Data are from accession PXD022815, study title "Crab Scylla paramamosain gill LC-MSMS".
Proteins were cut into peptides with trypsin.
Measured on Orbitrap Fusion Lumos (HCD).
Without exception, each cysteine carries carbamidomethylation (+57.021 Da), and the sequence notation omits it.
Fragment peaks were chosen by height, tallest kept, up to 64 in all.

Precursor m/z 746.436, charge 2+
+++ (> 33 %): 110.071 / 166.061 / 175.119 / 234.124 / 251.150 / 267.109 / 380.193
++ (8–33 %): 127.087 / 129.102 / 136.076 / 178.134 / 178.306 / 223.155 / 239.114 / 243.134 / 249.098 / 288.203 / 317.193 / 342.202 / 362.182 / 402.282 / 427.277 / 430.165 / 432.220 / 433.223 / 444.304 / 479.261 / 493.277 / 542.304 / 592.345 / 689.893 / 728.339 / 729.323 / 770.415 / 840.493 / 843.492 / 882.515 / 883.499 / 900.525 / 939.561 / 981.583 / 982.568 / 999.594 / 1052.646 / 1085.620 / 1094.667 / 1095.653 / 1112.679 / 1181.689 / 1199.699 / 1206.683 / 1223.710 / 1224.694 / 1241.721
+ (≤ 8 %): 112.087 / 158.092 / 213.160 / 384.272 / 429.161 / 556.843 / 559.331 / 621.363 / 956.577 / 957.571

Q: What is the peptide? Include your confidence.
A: IHEIVLVEDRIR
Estimated confidence: firm
Runners-up: -

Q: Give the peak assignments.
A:
* 110.071 = imm(H)
* 112.087 = imm(R-17)
* 158.092 = y1-17
* 175.119 = y1
* 213.160 = int(IV)
* 223.155 = a2
* 239.114 = int(HE-28)
* 243.134 = int(EI)
* 249.098 = int(HE-18)
* 251.150 = b2
* 267.109 = int(HE)
* 288.203 = y2
* 342.202 = int(EIV)
* 362.182 = b3-18
* 380.193 = b3
* 427.277 = y3-17
* 444.304 = y3
* 479.261 = int(HEIV)
* 493.277 = b4
* 542.304 = y4-17
* 556.843 = y9^2
* 559.331 = y4
* 592.345 = b5
* 621.363 = y10^2
* 689.893 = y11^2
* 770.415 = y6-17
* 882.515 = y7-18
* 883.499 = y7-17
* 900.525 = y7
* 981.583 = y8-18
* 982.568 = y8-17
* 999.594 = y8
* 1094.667 = y9-18
* 1095.653 = y9-17
* 1112.679 = y9
* 1223.710 = y10-18
* 1224.694 = y10-17
* 1241.721 = y10

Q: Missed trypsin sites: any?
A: 1 (after R10).